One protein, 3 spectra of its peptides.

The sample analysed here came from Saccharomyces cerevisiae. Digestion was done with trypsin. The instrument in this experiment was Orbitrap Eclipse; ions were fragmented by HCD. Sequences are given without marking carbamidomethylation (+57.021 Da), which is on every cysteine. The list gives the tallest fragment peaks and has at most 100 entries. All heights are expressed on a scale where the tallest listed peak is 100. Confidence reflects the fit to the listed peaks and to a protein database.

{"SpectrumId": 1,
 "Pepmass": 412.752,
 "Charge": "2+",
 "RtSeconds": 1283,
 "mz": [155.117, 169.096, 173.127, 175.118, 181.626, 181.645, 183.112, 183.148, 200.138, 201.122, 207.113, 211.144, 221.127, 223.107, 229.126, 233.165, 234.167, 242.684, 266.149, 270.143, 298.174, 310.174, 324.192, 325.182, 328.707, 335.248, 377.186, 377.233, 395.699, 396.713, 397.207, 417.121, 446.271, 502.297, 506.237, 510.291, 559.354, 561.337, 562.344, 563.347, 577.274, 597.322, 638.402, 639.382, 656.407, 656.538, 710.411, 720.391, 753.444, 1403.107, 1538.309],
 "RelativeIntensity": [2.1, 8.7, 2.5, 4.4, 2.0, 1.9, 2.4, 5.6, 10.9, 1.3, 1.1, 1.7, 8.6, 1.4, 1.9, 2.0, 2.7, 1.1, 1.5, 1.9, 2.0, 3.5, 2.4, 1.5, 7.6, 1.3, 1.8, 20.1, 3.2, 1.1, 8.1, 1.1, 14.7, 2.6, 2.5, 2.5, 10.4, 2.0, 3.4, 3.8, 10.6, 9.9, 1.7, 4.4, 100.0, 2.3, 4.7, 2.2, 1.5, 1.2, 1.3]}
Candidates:
1. APPISIAR: 0.99
Ions assigned: 169.096 b2, 173.127 int. IS-CO, 175.118 y1, 183.112 int. IS-H2O, 183.148 int. PI-CO, 201.122 int. IS, 211.144 int. PI, 229.126 y2-NH3, 266.149 b3, 298.174 int. PIS, 328.707 y6++, 377.233 y7++, 446.271 y4, 559.354 y5, 561.337 b6-H2O, 638.402 y6-H2O, 639.382 y6-NH3, 656.407 y6

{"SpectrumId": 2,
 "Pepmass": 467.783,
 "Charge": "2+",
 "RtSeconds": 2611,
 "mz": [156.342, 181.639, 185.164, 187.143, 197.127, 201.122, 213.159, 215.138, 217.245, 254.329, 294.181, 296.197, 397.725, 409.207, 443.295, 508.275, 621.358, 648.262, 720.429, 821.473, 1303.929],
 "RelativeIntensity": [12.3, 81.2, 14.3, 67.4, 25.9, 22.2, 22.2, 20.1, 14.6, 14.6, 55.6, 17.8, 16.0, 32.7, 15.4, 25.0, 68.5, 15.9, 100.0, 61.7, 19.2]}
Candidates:
1. ITVLVDFK: 0.99
Ions assigned: 185.164 int. VL-CO, 187.143 a2, 197.127 b2-H2O, 201.122 int. TV, 213.159 int. VL, 215.138 b2, 294.181 y2, 296.197 b3-H2O, 409.207 y3, 508.275 y4, 621.358 y5, 720.429 y6, 821.473 y7

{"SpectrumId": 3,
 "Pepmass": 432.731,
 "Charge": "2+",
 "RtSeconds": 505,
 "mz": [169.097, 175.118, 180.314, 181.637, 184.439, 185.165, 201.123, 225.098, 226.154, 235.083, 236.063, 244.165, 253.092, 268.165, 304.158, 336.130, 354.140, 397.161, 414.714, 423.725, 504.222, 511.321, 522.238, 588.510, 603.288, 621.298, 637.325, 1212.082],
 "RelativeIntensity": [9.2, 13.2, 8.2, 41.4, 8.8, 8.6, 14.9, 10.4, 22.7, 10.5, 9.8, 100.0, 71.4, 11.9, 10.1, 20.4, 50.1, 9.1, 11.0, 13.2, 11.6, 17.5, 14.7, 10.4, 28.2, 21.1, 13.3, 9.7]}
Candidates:
1. DHTPAVPK: 0.99
Ions assigned: 169.097 int. PA, 225.098 a2, 226.154 y2-H2O, 235.083 b2-H2O, 244.165 y2, 253.092 b2, 268.165 int. PAV, 336.130 b3-H2O, 354.140 b3, 423.725 prec-H2O++, 504.222 b5-H2O, 511.321 y5, 603.288 b6-H2O, 621.298 b6

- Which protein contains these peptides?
  Phosphatidylinositol transfer protein PDR17 (PDR17, P53844).

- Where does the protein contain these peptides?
  DHTPAVPK (9-16), ITVLVDFK (199-206), APPISIAR (218-225).

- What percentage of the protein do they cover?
  Covered residues: 24/350 (7%).